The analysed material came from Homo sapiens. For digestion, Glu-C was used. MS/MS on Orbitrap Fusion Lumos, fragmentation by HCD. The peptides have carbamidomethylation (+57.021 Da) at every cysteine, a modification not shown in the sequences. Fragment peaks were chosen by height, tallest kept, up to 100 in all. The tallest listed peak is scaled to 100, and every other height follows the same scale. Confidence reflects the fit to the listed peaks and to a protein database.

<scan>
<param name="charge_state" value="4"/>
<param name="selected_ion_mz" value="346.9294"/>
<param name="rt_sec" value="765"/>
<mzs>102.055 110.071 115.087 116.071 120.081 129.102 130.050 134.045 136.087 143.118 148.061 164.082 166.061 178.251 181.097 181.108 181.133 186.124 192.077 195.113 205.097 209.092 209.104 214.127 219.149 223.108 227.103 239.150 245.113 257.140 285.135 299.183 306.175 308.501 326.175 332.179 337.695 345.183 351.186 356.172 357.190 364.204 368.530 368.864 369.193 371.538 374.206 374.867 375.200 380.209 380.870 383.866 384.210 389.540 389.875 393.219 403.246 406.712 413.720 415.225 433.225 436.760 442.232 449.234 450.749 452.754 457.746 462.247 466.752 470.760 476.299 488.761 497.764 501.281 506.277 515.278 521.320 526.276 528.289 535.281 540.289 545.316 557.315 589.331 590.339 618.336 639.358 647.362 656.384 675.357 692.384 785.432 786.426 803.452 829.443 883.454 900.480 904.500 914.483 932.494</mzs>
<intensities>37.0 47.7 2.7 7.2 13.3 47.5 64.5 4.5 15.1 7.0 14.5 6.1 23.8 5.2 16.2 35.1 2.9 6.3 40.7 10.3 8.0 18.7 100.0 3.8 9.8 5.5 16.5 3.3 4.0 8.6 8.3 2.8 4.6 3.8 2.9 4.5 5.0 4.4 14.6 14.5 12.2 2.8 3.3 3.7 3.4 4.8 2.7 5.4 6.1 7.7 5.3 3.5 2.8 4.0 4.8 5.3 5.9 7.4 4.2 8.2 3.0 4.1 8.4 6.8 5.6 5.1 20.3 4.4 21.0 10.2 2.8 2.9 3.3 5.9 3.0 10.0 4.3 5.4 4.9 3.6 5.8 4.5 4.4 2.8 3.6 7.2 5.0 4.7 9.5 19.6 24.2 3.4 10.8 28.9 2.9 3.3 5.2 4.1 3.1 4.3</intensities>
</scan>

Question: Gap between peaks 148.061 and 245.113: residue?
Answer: The spacing comes out at 97.052. That corresponds to proline (P), residue mass 97.053.

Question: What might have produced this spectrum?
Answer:
  AHFVRTNGKEPE	0.99

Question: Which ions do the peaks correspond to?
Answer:
* 102.055 = immonium E
* 110.071 = immonium H
* 120.081 = immonium F
* 130.050 = y(1)-H2O
* 148.061 = y(1)
* 181.108 = a(2)
* 209.104 = b(2)
* 227.103 = y(2)-H2O
* 245.113 = y(2)
* 306.175 = b(5)²⁺
* 356.172 = b(3)
* 380.870 = b(10)³⁺
* 403.246 = int(FVR)
* 413.720 = b(7)²⁺
* 433.225 = b(8)-H2O²⁺
* 442.232 = b(8)²⁺
* 497.764 = b(9)-NH3²⁺
* 506.277 = b(9)²⁺
* 883.454 = b(8)